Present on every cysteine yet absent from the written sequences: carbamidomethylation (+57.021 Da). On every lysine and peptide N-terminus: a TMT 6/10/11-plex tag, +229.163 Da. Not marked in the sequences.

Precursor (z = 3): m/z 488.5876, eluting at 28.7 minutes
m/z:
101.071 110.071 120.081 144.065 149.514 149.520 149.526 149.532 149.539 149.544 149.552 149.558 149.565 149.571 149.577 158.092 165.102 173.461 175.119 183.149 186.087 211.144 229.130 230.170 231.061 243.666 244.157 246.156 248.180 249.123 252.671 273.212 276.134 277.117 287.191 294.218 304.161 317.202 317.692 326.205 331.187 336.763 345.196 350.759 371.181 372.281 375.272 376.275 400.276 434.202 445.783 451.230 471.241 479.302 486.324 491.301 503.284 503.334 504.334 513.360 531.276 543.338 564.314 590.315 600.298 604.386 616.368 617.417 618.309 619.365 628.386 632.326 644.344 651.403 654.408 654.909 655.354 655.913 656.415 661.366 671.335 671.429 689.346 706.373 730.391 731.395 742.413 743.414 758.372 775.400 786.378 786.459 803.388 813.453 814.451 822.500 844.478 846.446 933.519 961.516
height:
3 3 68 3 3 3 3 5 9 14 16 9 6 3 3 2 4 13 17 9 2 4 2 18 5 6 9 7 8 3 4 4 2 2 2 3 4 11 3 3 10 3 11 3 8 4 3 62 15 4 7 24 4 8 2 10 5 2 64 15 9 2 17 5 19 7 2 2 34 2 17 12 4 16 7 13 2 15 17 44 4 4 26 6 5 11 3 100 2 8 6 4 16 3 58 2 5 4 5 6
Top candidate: DWSANPLFER
Confidence: 0.99
Theoretical neutral mass: 1462.7408 Da
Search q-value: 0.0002
Source protein: Dynein axonemal heavy chain 17 (DNAH17, Q9UFH2)
Residues: 798-807
Taxon: Homo sapiens
Order not fixed by the main ion series: none
What each peak is: imm. F = 120.08; y1-NH3 = 158.09; y1 = 175.12; intact tag = 230.17; y2 = 304.16; a1 = 317.20; y5++ = 331.19; b1 = 345.20; y3-NH3 = 434.20; y3 = 451.23; a2 = 503.28; b2 = 531.28; y4 = 564.31; a3 = 590.32; b3-H2O = 600.30; b3 = 618.31; y5-NH3 = 644.34; y5 = 661.37; b4-H2O = 671.34; b4 = 689.35; b5 = 803.39; y7 = 846.45

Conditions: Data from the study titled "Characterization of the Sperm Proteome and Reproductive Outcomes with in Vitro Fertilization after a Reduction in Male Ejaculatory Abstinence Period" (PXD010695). The biological material was derived from Homo sapiens. Sample details: material: sperm from semen; clinical group: normal. Proteolysis: trypsin. Recorded with HCD fragmentation (instrument: Orbitrap Fusion).